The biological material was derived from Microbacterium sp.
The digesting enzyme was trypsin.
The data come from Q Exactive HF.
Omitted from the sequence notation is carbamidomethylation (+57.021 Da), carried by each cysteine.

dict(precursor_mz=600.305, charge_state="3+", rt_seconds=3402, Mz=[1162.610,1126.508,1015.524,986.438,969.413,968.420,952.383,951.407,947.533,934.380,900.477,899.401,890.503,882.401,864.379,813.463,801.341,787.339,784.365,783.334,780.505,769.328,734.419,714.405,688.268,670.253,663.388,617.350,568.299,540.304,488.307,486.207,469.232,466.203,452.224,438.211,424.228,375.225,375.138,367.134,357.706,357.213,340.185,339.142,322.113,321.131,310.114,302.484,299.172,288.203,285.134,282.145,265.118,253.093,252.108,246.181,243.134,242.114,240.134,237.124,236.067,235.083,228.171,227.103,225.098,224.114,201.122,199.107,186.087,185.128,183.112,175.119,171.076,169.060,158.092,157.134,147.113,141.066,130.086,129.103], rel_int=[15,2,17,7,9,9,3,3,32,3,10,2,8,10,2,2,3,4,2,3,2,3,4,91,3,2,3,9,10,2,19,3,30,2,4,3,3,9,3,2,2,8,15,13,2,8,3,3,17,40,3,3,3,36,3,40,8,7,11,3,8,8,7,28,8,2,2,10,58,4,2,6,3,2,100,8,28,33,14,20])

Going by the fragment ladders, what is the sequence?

The precursor is at m/z 600.305, its charge is 3+, and its neutral mass is 1797.893 Da.

y ions: C-terminus first, starting mass water plus a proton (19.018):
y1 147.113: +128.095 = K
y2 246.181: +99.068 = V
y3 375.225: +129.044 = E
y4 488.307: +113.082 = L/I
y5 617.350: +129.043 = E
y6 714.405: +97.055 = P
y7 813.463: +99.058 = V
y9 1015.524: +202.061 = possibly A + M, or D + S
y10 1162.610: +147.086 = F
From the last y ion to the whole peptide (MH+): 636.29 = a stretch that the mass alone does not identify

Stepping through the b ions from the N-terminus, beginning from a proton (1.007):
b2 186.087: +185.080 = possibly A + N, or G + Q
b3 299.172: +113.085 = L/I
b 899.401: +600.229 = a stretch that the mass alone does not identify
b 986.438: +87.037 = S

Between the cleavages of b 299.172 and y 1162.610, by the precursor mass: 338.13 = a stretch that the mass alone does not identify
Between the cleavages of b 899.401 and y 1015.524, by the precursor mass: 115.02 = D

From these steps alone: [185.080 Da]L[338.13 Da]FDSVPELEVK. Read L as L or I.

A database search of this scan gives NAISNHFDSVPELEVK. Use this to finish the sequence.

Gap 185.080 -> NA (185.080)
Gap 338.13 -> SNH (338.134)
Peptide mass: 1797.890 Da (calculated).

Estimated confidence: confident
Peak labels: 129.10 y1-H2O, 130.09 y1-NH3, 147.11 y1, 157.13 internal AI-CO, 158.09 a2, 169.06 b2-NH3, 183.11 internal IS-H2O, 185.13 internal AI, 186.09 b2, 199.11 internal PE-CO, 201.12 internal IS, 224.11 internal NH-CO, 227.10 internal PE, 228.17 y2-H2O, 243.13 internal EL, 246.18 y2, 252.11 internal NH, 282.15 b3-NH3, 285.13 internal HF, 299.17 b3, 321.13 internal SNH-H2O, 339.14 internal SNH, 340.19 internal PEL, 357.21 y3-H2O, 357.71 y6²⁺, 375.23 y3, 452.22 internal ISNH, 469.23 internal PELE, 486.21 internal SNHF, 488.31 y4, 568.30 internal PELEV, 617.35 y5, 714.41 y6, 813.46 y7, 899.40 b8, 968.42 b9-H2O, 969.41 b9-NH3, 986.44 b9, 1015.52 y9, 1162.61 y10